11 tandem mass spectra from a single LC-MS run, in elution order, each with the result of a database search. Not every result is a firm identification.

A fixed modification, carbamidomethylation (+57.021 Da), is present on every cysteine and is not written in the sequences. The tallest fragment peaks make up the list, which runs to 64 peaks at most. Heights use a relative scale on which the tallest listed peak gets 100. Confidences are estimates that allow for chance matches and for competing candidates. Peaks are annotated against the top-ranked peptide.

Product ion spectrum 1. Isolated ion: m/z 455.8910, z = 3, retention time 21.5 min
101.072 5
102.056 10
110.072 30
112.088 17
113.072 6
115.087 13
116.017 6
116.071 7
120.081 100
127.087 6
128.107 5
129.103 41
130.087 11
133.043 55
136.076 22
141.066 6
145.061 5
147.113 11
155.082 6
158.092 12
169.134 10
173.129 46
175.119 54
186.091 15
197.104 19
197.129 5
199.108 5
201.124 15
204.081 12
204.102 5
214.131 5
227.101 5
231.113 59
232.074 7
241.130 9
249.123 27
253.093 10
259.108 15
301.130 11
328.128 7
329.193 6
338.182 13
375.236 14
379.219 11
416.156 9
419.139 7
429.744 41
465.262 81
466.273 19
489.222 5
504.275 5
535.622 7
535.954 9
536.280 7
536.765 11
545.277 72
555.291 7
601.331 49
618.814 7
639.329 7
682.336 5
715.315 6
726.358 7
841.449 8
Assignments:
  175.119 y1 +R
  375.236 y3 +LS
  504.275 y4 +E
  601.331 y5 +P
  379.219 y6(2+) +R
  429.744 y7(2+) +T
  465.262 y8(2+) +A
  545.277 y9(2+) +C
  618.814 y10(2+) +F
  158.092 y1-NH3
  841.449 y7-NH3
  536.765 y9-NH3(2+)
  259.108 b2-H2O
  419.139 b3-H2O
  102.056 a1
  249.123 a2
  173.129 int(LS-CO)
  199.108 int(PE-CO)
  201.124 int(LS)
  204.081 int(CA-CO)
  227.101 int(PE)
  232.074 int(CA)
  329.193 int(ATR)
  489.222 int(CATR)
  112.088 Imm-R-NH3
  120.081 Imm-F
  133.043 Imm-C(cam)
Match: EFCATRPELSR, 99%

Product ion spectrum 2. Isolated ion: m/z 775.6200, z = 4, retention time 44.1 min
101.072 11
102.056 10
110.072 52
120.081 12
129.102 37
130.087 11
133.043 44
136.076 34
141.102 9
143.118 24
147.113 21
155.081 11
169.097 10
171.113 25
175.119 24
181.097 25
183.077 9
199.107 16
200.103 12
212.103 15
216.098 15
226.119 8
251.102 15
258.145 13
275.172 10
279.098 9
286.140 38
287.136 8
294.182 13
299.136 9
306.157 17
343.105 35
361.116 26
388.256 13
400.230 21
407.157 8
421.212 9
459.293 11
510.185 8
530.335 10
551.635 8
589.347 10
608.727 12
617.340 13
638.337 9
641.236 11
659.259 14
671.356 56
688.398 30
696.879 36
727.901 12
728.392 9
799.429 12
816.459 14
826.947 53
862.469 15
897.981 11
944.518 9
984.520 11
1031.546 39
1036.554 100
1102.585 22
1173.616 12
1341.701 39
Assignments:
  175.119 y1 +R
  400.230 y3 +PQ
  638.337 y5 +TH
  1036.554 y9
  1173.616 y10 +H
  1341.701 y12 +PA
  671.356 y12(2+)
  727.901 y13(2+) +L
  826.947 y15(2+) +PT
  551.635 y15(3+)
  862.469 y16(2+) +A
  897.981 y17(2+) +A
  361.116 b3 +EAC
  183.077 b2-H2O
  343.105 b3-H2O
  641.236 b6-H2O
  102.056 a1
  200.103 int(GAA)
  216.098 int(ASG)
  286.140 int(PST)
  287.136 int(ASGA)
  299.136 int(PNS)
  306.157 int(PAH)
  617.340 int(PTLPAH)
  101.072 Imm-Q
  110.072 Imm-H
  133.043 Imm-C(cam)
Match: EACPNSSASN(deam)ASGAAAPTLPAHPSTLTHPQR, 70% or EACPN(deam)SSASNASGAAAPTLPAHPSTLTHPQR, 10% or EACPNSSASNASGAAAPTLPAHPSTLTHPQR as its M+1 isotope, 5%

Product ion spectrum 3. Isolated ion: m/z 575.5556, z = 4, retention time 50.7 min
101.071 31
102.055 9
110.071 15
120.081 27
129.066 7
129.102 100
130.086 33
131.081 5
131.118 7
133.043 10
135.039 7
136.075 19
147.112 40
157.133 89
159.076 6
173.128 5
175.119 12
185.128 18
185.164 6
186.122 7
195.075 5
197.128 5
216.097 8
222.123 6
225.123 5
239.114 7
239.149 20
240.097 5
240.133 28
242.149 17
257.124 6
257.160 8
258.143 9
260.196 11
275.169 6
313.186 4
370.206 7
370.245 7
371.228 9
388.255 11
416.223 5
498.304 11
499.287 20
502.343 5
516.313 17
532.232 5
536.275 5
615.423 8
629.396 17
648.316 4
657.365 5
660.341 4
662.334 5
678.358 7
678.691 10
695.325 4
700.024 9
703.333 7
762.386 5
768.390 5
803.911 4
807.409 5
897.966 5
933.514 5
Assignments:
  147.112 y1 +K
  260.196 y2 +I
  388.255 y3 +Q
  516.313 y4 +Q
  629.396 y5 +I
  185.128 b2 +AL
  313.186 b3 +Q
  762.386 b12(2+)
  129.102 y1-H2O
  130.086 y1-NH3
  370.245 y3-H2O
  371.228 y3-NH3
  498.304 y4-H2O
  499.287 y4-NH3
  157.133 a2
  370.206 int(IQQ)
  101.071 Imm-Q
  102.055 Imm-E
  120.081 Imm-F
  136.075 Imm-Y
Match: ALQKYEKEKFEEM(ox)IQQIK, 90%

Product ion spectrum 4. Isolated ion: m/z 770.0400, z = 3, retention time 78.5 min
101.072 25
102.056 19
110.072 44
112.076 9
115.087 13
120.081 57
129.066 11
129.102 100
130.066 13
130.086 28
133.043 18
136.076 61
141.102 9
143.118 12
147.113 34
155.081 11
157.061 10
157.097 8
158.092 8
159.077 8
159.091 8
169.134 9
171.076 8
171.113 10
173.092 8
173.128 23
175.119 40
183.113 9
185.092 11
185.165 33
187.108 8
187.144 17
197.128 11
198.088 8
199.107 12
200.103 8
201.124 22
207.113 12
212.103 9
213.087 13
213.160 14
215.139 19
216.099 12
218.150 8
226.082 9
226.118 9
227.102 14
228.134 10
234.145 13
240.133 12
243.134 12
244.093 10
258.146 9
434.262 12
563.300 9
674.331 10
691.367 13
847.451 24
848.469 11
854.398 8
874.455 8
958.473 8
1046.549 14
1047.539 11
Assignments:
  147.113 y1 +K
  234.145 y2 +S
  434.262 y4 +SL
  563.300 y5 +E
  691.367 y6 +Q
  847.451 y8 +GV
  1046.549 y10 +AQ
  213.160 b2 +LV
  129.102 y1-H2O
  130.086 y1-NH3
  674.331 y6-NH3
  185.165 a2
  240.133 int(SVA-H2O)
  258.146 int(SVA)
  101.072 Imm-Q
  102.056 Imm-E
  133.043 Imm-C(cam)
Match: LVGCSVAACNTEAQGVQESLSK, 90%

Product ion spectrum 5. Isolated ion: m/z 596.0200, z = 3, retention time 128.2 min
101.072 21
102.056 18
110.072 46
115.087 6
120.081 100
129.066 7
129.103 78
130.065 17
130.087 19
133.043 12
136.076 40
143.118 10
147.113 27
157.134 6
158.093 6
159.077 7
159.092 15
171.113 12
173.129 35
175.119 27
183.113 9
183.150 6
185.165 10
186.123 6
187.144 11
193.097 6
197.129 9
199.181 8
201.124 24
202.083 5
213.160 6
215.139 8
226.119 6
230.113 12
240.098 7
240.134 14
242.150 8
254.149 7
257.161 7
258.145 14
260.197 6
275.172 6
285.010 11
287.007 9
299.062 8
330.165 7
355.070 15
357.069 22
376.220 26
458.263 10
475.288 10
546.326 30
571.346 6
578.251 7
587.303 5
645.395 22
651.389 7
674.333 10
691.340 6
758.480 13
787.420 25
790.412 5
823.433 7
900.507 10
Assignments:
  147.113 y1 +K
  275.172 y2 +Q
  376.220 y3 +T
  475.288 y4 +V
  546.326 y5 +A
  645.395 y6 +V
  758.480 y7 +L
  201.124 b2 +SL
  330.165 b3 +E
  458.263 b4 +K
  674.333 b6 +SE
  787.420 b7 +L
  900.507 b8 +I
  129.103 y1-H2O
  130.087 y1-NH3
  257.161 y2-H2O
  258.145 y2-NH3
  183.113 b2-H2O
  173.129 a2
  101.072 Imm-Q
  102.056 Imm-E
Match: SLEKSELIQLVAVTQK, 90%

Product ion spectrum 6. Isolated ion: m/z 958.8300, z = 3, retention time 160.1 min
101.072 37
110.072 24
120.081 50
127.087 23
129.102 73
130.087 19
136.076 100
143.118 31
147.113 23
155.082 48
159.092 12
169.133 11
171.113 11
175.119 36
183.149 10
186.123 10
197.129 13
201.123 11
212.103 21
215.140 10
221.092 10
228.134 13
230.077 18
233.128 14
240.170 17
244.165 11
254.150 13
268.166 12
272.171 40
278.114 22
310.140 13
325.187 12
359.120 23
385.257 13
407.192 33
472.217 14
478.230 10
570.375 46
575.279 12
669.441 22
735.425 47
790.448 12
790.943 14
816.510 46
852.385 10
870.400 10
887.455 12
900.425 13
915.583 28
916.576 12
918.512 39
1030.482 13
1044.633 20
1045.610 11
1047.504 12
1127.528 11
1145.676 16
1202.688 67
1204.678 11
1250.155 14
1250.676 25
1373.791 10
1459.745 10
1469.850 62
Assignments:
  175.119 y1 +R
  272.171 y2 +P
  385.257 y3 +I
  570.375 y5 +GK
  669.441 y6 +V
  816.510 y7 +F
  915.583 y8 +V
  1044.633 y9 +E
  1145.676 y10 +T
  1202.688 y11 +G
  1469.850 y14 +PGI
  735.425 y14(2+)
  1250.155 y24(2+)
  221.092 b2 +YG
  278.114 b3 +G
  472.217 b5 +PP
  870.400 b9
  790.448 y15-H2O(2+)
  790.943 y15-NH3(2+)
  852.385 b9-H2O
  127.087 int(GP-CO)
  143.118 int(GI-CO)
  155.082 int(GP)
  171.113 int(GI)
  186.123 int(GK)
  212.103 int(GGP)
  228.134 int(VQ)
  268.166 int(PGI)
  310.140 int(PPD)
  325.187 int(VQP)
  407.192 int(PPPD)
  101.072 Imm-Q
  120.081 Imm-F
  136.076 Imm-Y
Match: YGGPPPDSVYSGVQPGIGTEVFVGKIPR as its M+1 isotope, 65% or YGGPPPDSVYSGVQ(deam)PGIGTEVFVGKIPR, 25%

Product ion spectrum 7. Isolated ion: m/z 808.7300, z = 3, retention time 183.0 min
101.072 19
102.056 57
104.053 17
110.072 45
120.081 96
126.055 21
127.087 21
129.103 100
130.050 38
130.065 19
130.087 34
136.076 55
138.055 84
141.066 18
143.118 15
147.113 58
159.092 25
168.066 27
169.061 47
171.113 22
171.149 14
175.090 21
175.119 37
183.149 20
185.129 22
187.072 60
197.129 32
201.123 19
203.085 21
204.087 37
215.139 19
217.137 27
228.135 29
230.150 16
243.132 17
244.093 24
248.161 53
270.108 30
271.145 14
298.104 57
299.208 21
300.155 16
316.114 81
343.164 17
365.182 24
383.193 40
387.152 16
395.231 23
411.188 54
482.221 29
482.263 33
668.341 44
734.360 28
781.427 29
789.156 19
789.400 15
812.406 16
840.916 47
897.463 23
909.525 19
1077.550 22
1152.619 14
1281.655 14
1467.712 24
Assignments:
  147.113 y1 +K
  248.161 y2 +T
  395.231 y3 +F
  482.263 y4 +S
  668.341 y5 +W
  781.427 y6 +L
  909.525 y7 +K
  1281.655 y10 +ENE
  1467.712 y12 +GE
  734.360 y12(2+)
  812.406 y14(2+) +GV
  840.916 y15(2+) +G
  897.463 y16(2+) +L
  187.072 b2 +EG
  316.114 b3 +E
  129.103 y1-H2O
  130.087 y1-NH3
  230.150 y2-H2O
  169.061 b2-H2O
  298.104 b3-H2O
  411.188 b4-H2O
  482.221 b5-H2O
  102.056 a1
  143.118 int(LG-CO)
  171.113 int(LG)
  175.090 int(AM-CO)
  185.129 int(IA)
  203.085 int(AM)
  215.139 int(EI-CO)
  228.135 int(LGG)
  243.132 int(EI)
  244.093 int(EN)
  300.155 int(GEI)
  343.164 int(GVGE)
  104.053 Imm-M
  120.081 Imm-F
  159.092 Imm-W
Match: EGEIAMLGGVGEENEKLWSFTK, 99%

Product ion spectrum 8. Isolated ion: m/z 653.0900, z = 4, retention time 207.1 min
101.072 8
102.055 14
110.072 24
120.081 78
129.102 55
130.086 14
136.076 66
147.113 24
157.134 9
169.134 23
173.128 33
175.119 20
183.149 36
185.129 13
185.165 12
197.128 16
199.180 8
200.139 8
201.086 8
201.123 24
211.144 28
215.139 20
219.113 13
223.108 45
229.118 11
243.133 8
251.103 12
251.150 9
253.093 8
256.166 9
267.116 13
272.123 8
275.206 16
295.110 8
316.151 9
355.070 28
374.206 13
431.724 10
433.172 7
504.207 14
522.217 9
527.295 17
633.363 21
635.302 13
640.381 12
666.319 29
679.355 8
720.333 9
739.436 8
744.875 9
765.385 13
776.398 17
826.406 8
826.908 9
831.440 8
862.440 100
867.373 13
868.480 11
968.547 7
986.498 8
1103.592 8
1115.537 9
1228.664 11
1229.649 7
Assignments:
  147.113 y1 +K
  275.206 y2 +K
  527.295 y4 +HD
  640.381 y5 +I
  739.436 y6 +V
  868.480 y7 +E
  1228.664 y11
  679.355 y12(2+) +E
  744.875 y13(2+) +M
  826.406 y14(2+) +Y
  251.103 b2 +SY
  522.217 b5 +EAA
  635.302 b6 +L
  129.102 y1-H2O
  130.086 y1-NH3
  433.172 b4-H2O
  504.207 b5-H2O
  223.108 a2
  256.166 int(AAL)
  272.123 int(EAA)
  374.206 int(PLY)
  102.055 Imm-E
  110.072 Imm-H
  120.081 Imm-F
  136.076 Imm-Y
  826.908 y14(2+) M+1
Match: SYEAALLPLYMEGGFVEVIHDKK, 99%

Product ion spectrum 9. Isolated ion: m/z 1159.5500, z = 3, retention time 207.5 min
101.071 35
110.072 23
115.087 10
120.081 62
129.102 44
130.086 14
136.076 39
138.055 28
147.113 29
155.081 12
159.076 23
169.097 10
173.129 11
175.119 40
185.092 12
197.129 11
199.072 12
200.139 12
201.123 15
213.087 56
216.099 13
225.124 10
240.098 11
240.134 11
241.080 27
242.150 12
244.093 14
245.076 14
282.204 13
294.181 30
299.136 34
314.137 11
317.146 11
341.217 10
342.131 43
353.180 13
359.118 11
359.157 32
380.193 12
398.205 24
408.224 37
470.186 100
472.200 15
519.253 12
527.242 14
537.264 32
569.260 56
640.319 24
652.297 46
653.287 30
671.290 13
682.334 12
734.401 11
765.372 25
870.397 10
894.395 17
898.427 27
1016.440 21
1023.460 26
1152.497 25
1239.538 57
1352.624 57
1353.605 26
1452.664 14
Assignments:
  147.113 y1 +K
  294.181 y2 +F
  408.224 y3 +N
  537.264 y4 +E
  652.297 y5 +D
  765.372 y6 +I
  1023.460 y8 +EE
  1152.497 y9 +E
  1239.538 y10 +S
  1352.624 y11 +L
  159.076 b2 +SA
  216.099 b3 +G
  317.146 b4 +T
  1016.440 b10
  129.102 y1-H2O
  130.086 y1-NH3
  519.253 y4-H2O
  299.136 b4-H2O
  398.205 b5-H2O
  527.242 b6-H2O
  640.319 b7-H2O
  870.397 b9-H2O
  173.129 int(TV-CO)
  185.092 int(PD-CO)
  201.123 int(TV)
  213.087 int(PD)
  242.150 int(QI)
  244.093 int(DQ)
  245.076 int(DE)
  341.217 int(QVL)
  342.131 int(PDE)
  359.118 int(DDQ)
  470.186 int(PDEQ)
  472.200 int(LDDQ)
  569.260 int(PDEQV)
  101.071 Imm-Q
  120.081 Imm-F
Match: SAGTVELDDQIQANLPDEQVLSEEEIDENFK as its M+1 isotope, 85%

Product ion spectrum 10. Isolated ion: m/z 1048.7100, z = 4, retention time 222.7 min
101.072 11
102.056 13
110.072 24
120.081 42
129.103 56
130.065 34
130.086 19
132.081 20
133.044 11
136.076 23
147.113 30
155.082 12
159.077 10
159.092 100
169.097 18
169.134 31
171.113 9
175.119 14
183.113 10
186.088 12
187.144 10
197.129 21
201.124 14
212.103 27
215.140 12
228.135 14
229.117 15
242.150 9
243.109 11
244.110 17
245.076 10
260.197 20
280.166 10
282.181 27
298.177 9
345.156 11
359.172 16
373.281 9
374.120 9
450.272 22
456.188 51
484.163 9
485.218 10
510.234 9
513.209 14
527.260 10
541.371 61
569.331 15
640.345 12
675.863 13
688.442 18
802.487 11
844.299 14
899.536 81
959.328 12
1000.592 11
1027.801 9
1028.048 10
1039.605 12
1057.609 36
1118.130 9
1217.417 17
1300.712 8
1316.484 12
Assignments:
  147.113 y1 +K
  260.197 y2 +L
  373.281 y3 +L
  187.144 y3(2+)
  541.371 y5 +PA
  688.442 y6 +F
  802.487 y7 +N
  899.536 y8 +P
  450.272 y8(2+)
  1000.592 y9 +T
  1057.609 y10 +G
  1300.712 y12 +GW
  484.163 b4
  844.299 b7 +SCL
  959.328 b8 +D
  1217.417 b10 +EE
  1316.484 b11 +V
  129.103 y1-H2O
  130.086 y1-NH3
  1039.605 y10-H2O
  155.082 int(GP)
  159.077 int(TG)
  169.097 int(PA)
  169.134 int(PV-CO)
  183.113 int(VT-H2O)
  197.129 int(PV)
  201.124 int(VT)
  212.103 int(PN)
  229.117 int(LD)
  244.110 int(GW)
  245.076 int(DE)
  280.166 int(PVT-H2O)
  282.181 int(PAL)
  298.177 int(PVT)
  345.156 int(TGW)
  359.172 int(PNF)
  374.120 int(DEE)
  456.188 int(PGWD)
  527.260 int(PNFPA)
  640.345 int(PNFPAL)
  102.056 Imm-E
  110.072 Imm-H
  120.081 Imm-F
  133.044 Imm-C(cam)
  159.092 Imm-W
Match: GCHESCLDEEVEGQ(deam)GFCSGPGWDPVTGWGTPNFPALLK, 55% or GCHESCLDEEVEGQGFCSGPGWDPVTGWGTPNFPALLK as its M+1 isotope, 35%

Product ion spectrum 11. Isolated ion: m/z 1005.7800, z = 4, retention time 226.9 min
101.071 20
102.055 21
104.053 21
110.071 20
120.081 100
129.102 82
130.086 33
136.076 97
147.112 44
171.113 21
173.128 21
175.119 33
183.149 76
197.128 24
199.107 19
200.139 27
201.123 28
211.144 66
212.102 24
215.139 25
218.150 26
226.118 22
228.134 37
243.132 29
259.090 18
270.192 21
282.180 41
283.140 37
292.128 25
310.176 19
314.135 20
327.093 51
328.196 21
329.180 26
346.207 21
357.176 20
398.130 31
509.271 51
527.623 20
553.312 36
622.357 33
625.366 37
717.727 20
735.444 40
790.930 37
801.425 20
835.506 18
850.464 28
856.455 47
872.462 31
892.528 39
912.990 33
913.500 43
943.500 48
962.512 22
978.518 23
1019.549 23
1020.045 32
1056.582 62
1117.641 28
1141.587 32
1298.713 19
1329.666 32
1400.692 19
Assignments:
  147.112 y1 +K
  218.150 y2 +A
  346.207 y3 +Q
  509.271 y4 +Y
  622.357 y5 +L
  735.444 y6 +I
  850.464 y7 +D
  978.518 y8 +Q
  1141.587 y9 +Y
  1329.666 y11 +ST
  1400.692 y12 +A
  270.192 b2 +RI
  553.312 b5 +PAD
  801.425 b7 +TF
  872.462 b8 +A
  943.500 b9 +A
  1056.582 b10 +L
  1298.713 b12 +KN
  790.930 b15(2+) +PNA
  527.623 b15(3+)
  856.455 b16(2+) +M
  912.990 b17(2+) +L
  1019.549 b19(2+) +VN
  717.727 b20(3+) +L
  129.102 y1-H2O
  130.086 y1-NH3
  200.139 y2-H2O
  201.123 y2-NH3
  328.196 y3-H2O
  329.180 y3-NH3
  175.119 b3-H2O(2+)
  183.149 int(IP-CO)
  211.144 int(IP)
  212.102 int(NP)
  215.139 int(LE-CO)
  228.134 int(NL)
  243.132 int(LE)
  259.090 int(EE)
  282.180 int(IPA)
  283.140 int(PNA)
  292.128 int(YQ)
  357.176 int(NLE)
  101.071 Imm-Q
  102.055 Imm-E
  104.053 Imm-M
  120.081 Imm-F
  136.076 Imm-Y
  1020.045 b19(2+) M+1
Match: RIPADTFAALKNPNAMLVNLEEPLASTYQDILYQAK as its M+1 isotope, 85%

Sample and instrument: Source species: Homo sapiens. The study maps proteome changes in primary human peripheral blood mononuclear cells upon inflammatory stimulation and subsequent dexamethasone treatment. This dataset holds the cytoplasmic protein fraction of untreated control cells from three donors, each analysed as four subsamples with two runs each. Recorded for this sample: material: peripheral blood mononuclear cells; treatment: untreated control; extract: cytoplasmic proteins; method: LC-MS/MS, Q Exactive. Proteins were cut into peptides with trypsin. Fragmentation type: HCD.